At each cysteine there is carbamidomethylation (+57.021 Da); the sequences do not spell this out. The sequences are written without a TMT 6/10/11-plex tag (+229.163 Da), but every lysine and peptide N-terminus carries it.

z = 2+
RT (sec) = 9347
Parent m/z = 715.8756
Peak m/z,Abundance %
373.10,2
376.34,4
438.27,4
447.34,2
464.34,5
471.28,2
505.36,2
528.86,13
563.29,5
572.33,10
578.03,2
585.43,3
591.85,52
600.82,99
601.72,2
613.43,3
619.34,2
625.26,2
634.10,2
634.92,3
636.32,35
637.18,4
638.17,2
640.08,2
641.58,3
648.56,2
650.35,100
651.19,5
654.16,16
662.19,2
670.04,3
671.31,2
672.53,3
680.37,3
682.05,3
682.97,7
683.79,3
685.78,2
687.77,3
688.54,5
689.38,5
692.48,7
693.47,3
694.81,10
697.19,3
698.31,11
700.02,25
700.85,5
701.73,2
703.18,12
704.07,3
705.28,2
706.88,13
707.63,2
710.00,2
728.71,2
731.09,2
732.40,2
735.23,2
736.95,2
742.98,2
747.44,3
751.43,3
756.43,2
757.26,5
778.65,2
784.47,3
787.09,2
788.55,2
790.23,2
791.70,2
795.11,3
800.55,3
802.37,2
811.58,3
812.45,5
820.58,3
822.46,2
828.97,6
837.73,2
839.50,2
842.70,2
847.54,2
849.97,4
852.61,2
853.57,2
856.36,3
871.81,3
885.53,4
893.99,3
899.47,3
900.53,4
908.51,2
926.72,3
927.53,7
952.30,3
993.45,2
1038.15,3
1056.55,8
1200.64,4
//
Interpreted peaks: 650.35 = b(10)++ | 600.82 = b(9)++ | 591.85 = b(9)-H2O++ | 528.86 = b(7)++ | 706.88 = parent-H2O++ | 572.33 = b(8)++ | 1056.55 = b(7) | 927.53 = b(6) | 812.45 = b(5) | 438.27 = b(2) | 1200.64 = b(9) | 585.43 = b(3)
Shortlist:
  AHFNLDESGVL - very high, 99%
Calculated monoisotopic mass: 1429.7404 Da
Error: -2.6 ppm
Bond coverage: 8 of 10
Protein: Hypoxia up-regulated protein 1 (Hyou1, Q63617)
Residues: 541-551
Taxon: Rattus norvegicus

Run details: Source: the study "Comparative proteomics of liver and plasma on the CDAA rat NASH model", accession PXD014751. The sample derives from Rattus norvegicus. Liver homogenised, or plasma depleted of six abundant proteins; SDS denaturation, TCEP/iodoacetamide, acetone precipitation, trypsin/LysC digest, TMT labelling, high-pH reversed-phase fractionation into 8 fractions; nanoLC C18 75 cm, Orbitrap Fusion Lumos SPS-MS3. Digestion enzyme: trypsin. The instrument in this experiment was Orbitrap Fusion Lumos; ions were fragmented by CID. Fragment masses are of low resolution, good to about 0.5 m/z.